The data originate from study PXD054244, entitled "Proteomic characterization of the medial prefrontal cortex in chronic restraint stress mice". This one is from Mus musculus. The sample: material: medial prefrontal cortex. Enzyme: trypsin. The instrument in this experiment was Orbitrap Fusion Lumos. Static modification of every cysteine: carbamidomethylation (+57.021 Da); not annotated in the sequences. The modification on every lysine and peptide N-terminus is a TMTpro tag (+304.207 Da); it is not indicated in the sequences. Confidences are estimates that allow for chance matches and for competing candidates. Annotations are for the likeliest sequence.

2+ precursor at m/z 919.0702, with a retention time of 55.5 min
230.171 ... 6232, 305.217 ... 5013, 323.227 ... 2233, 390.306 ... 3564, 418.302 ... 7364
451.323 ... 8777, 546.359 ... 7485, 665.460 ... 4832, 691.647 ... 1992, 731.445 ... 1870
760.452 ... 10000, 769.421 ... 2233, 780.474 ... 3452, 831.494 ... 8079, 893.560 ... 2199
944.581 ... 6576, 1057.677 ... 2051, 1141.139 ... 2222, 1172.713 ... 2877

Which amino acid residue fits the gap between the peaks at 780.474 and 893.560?
Peak-to-peak difference 113.086; matches leucine or isoleucine (L/I), residue mass 113.084.

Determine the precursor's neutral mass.
Multiplying (m/z − 1.00728) by 2 gives a neutral mass of 1836.126 Da.

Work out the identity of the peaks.
451.323 is y1, 665.460 is y3, 780.474 is y4, 893.560 is y5, 418.302 is b1, 546.359 is b2, 760.452 is b4, 831.494 is b5, 944.581 is b6, 1057.677 is b7, 1172.713 is b8, 390.306 is a1, 305.217 is intact tag

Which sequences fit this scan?
LQVDALIDTIK
Certainty: 99%

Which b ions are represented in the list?
b1, b2, b4, b5, b6, b7 and b8.